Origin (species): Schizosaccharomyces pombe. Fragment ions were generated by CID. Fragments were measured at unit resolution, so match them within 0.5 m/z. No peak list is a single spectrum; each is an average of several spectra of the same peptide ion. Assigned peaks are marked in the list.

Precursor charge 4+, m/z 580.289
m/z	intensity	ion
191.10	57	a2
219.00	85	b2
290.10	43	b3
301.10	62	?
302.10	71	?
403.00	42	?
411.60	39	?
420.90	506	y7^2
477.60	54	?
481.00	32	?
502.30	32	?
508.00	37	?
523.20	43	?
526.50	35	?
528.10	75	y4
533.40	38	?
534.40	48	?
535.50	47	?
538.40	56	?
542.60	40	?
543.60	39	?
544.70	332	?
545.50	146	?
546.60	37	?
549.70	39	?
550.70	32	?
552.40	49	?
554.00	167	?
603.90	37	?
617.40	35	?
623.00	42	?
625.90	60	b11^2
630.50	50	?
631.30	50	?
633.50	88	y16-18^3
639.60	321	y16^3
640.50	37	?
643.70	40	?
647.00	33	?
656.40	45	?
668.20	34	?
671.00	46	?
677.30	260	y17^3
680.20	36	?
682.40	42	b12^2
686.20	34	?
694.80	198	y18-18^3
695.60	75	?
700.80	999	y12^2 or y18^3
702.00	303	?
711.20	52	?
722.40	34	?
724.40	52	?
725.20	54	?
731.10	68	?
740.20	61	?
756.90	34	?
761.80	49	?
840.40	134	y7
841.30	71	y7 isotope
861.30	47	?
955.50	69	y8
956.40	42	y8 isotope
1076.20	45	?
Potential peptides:
- FAALYTNHNFALDPTNPHFK 0.99
Mods: none | Molecular formula: C109H152N28O29 | Monoisotopic mass: 2317.1280 Da | From protein: Pre-rRNA-processing protein esf1 (esf1, O74828) | Location: 605-624 | Taxon: Schizosaccharomyces pombe